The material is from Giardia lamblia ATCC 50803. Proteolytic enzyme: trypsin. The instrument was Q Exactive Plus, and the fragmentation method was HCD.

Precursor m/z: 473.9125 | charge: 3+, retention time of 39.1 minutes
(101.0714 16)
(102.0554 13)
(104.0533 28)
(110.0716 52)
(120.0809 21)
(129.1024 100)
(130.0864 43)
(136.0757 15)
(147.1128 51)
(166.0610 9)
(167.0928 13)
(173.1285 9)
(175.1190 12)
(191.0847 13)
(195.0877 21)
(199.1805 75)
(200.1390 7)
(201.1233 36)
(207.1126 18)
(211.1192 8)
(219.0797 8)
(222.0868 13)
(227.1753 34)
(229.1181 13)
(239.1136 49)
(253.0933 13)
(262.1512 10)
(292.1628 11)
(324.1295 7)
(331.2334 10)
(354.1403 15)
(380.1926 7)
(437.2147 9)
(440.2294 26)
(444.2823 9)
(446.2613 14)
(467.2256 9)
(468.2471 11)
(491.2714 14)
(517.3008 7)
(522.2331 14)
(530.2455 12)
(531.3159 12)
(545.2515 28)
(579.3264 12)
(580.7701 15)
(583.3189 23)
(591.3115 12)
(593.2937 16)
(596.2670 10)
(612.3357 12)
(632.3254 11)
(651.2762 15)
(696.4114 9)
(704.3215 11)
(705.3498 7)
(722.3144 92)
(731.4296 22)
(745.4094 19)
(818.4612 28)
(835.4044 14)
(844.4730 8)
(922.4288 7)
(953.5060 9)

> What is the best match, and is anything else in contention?
THDIEQLHDALK
Confidence: 99%

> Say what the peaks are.
101.0714 Imm-Q
102.0554 Imm-E
110.0716 Imm-H
129.1024 y(1)-H2O
130.0864 y(1)-NH3
147.1128 y(1)
211.1192 a(2)
239.1136 b(2)
292.1628 y(5)^2
324.1295 internal HDA
331.2334 y(3)
354.1403 b(3)
437.2147 internal LHDA
440.2294 y(11)^3
446.2613 y(4)
467.2256 b(4)
468.2471 y(8)-H2O^2
545.2515 b(9)^2
580.7701 b(10)^2
583.3189 y(5)
591.3115 y(10)^2
596.2670 b(5)
953.5060 y(8)